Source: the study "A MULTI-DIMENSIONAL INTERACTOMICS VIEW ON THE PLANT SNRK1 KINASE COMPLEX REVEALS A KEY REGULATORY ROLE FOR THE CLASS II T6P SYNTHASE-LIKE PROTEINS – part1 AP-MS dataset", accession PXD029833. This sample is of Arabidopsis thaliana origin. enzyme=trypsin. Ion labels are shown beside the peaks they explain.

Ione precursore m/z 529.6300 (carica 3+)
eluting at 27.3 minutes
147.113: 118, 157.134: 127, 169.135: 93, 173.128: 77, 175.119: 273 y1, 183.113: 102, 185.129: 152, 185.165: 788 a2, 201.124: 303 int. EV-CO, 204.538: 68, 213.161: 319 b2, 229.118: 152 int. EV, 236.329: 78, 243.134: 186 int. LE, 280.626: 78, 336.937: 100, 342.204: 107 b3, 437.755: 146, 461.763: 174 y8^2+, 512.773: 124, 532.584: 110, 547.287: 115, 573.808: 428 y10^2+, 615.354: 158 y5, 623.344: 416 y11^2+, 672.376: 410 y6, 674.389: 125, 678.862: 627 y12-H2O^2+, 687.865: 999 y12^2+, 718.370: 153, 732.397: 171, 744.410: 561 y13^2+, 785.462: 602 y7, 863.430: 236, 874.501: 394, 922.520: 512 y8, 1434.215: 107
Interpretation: VLEVSHHLGQNVVR (0.99)
Calculated monoisotopic mass: 1585.8689 Da
Precursor error: -0.4 ppm
Intensity explained: 72%
Cleavages seen: 9 of 13
Termini: one end was not made by the enzyme